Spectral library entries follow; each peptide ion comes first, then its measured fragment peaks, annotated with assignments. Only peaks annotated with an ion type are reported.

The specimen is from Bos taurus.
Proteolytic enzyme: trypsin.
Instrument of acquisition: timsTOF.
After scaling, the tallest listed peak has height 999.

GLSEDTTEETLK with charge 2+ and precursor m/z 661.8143
258.143[104] "b3"
361.246[100] "y3"
619.327[303] "y5"
633.302[49] "y11(2+)"
652.813[259] "precursor-H2O(2+)"
686.289[61] "b7-H2O"
702.357[34] "y6-H2O"
720.377[675] "y6"
821.419[418] "y7"
918.432[167] "y8-H2O"
936.445[999] "y8"
1045.427[57] "b10-H2O"
1047.469[96] "y9-H2O"
1065.489[280] "y9"
1134.512[148] "y10-H2O"
1152.518[924] "y10"
Probability: 0.99